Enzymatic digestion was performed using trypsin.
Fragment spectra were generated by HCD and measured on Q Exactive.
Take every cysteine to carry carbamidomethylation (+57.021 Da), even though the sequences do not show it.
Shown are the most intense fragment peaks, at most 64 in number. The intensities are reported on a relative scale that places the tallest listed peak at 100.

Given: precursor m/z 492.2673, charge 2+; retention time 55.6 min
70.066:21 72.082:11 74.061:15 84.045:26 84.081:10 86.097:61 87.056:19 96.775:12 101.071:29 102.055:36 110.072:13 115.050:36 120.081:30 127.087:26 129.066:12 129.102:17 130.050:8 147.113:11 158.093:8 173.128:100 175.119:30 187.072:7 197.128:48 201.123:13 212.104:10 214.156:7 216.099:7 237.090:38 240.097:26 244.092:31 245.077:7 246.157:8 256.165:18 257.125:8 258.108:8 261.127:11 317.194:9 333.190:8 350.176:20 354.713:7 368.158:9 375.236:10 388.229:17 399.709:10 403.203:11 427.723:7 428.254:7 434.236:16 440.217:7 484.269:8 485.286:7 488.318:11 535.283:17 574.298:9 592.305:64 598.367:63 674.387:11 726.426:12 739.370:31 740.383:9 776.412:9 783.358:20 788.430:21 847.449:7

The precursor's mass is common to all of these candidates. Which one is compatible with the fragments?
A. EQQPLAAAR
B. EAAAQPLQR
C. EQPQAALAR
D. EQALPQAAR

A
Tally of matched b and y ions: 7 for A, 1 for B, 4 for C and 5 for D.

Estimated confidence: very strong
Fragment assignments:
| m/z | ion |
|---|---|
| 70.07 | P immonium |
| 84.05 | E-H2O immonium |
| 86.10 | L/I immonium |
| 101.07 | Q immonium |
| 102.06 | a1 |
| 158.09 | y1-NH3 |
| 175.12 | y1 |
| 240.10 | b2-H2O |
| 246.16 | y2 |
| 256.17 | internal-LAA |
| 258.11 | b2 |
| 317.19 | y3 |
| 368.16 | b3-H2O |
| 388.23 | y4 |
| 598.37 | y6 |
| 726.43 | y7 |
Probable second peptide in the scan: GGEFGTTTGR (2+, m/z 491.73): b2 115.05, b3 244.09, y3 333.19, y4 434.24, y5 535.28, y6 592.31, y7 739.37